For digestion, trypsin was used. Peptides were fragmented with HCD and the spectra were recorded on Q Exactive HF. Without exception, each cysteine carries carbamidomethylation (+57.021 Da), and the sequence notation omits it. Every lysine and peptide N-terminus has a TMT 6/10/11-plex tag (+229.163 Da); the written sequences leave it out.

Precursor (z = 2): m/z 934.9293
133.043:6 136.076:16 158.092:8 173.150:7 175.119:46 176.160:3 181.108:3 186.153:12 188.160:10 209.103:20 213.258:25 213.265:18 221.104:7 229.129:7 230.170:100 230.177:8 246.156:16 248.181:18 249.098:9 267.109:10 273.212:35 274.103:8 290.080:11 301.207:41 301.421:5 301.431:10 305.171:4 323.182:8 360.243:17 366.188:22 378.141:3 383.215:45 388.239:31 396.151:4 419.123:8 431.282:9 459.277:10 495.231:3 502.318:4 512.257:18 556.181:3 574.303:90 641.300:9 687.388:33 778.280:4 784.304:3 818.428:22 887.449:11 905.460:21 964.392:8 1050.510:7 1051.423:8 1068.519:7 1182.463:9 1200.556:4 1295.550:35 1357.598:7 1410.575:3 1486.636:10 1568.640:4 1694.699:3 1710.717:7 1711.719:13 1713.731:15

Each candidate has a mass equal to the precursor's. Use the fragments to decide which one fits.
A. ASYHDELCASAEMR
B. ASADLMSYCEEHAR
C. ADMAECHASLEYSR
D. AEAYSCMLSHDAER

(B)
The matched b and y ions number 4 for A, 21 for B, 3 for C and 3 for D.

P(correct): 0.99
Assignments:
- tag ion, 230.170
- b4+, 574.303
- y1+, 175.119
- y3+, 383.215
- b1+, 301.207
- y10+, 1295.550
- a1+, 273.212
- b5+, 687.388
- b2+, 388.239
- b6+, 818.428
- y3-NH3+, 366.188
- b7+, 905.460
- int(HA), 209.103
- y4+, 512.257
- a2+, 360.243
- immonium Y, 136.076
- y2+, 246.156
- int(CE), 290.080
- b7-H2O+, 887.449
- b11+, 1486.636
- int(EH), 267.109
- b3+, 459.277
- int(EH-H2O), 249.098
- y9+, 1182.463
- y5+, 641.300
- a3+, 431.282
- y7+, 964.392
- int(SAD), 274.103
- y1-NH3+, 158.092
- int(CEE), 419.123
- y8+, 1051.423
- b8-H2O+, 1050.510
- b10+, 1357.598
- b8+, 1068.519
- y2-NH3+, 229.129
- immonium C(cam), 133.043
- y13+, 1568.640
- int(EEH), 396.151
- y4-NH3+, 495.231
- int(HA-CO), 181.108
- y6-NH3+, 784.304
- int(CEEH), 556.181
- y11+, 1410.575
- int(EEH-H2O), 378.141